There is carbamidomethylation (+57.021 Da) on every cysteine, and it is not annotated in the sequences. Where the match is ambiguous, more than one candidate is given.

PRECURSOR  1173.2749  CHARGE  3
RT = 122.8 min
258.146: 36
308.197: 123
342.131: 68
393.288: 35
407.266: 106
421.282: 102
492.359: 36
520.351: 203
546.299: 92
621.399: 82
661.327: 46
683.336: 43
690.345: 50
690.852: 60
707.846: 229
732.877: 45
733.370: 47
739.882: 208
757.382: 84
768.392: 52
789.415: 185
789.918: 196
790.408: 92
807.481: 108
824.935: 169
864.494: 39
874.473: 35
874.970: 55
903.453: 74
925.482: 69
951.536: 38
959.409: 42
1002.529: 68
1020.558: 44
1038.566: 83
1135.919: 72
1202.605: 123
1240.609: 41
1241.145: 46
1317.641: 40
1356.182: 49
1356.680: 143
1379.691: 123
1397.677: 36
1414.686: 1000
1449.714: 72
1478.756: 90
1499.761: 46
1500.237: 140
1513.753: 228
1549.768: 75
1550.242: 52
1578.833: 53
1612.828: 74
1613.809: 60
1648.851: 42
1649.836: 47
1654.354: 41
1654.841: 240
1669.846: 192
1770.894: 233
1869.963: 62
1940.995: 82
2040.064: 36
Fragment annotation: 546.299 is y4; 661.327 is y5; 903.453 is y7; 1002.529 is y8; 1202.605 is y10; 1317.641 is y11; 1414.686 is y12; 707.846 is y12²⁺; 1513.753 is y13; 757.382 is y13²⁺; 1612.828 is y14; 1669.846 is y15; 1770.894 is y16; 1869.963 is y17; 1940.995 is y18; 2040.064 is y19; 1356.182 is y26²⁺; 1654.354 is y31²⁺; 308.197 is b3; 421.282 is b4; 520.351 is b5; 621.399 is b6; 807.481 is b7; 864.494 is b8; 951.536 is b9; 1038.566 is b10; 1379.691 is b13; 1478.756 is b14; 1648.851 is b16; 1020.558 is b10-H2O; 393.288 is a4; 492.359 is a5; 258.146 is internal-VTG; 342.131 is internal-PED; 407.266 is internal-PPIV; 1356.680 is y26²⁺ 13C
Candidate: LPPIVTWGSSPEDVVAVTGVVPDAEVIEDENKR (prob. 0.75); alternatively PLPIVTWGSSPEDVVAVTGVVPDAEVIEDENKR (prob. 0.25)
These differ by one swap of neighbours.

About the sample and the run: The enzyme used for digestion was trypsin. Instrument = Q Exactive.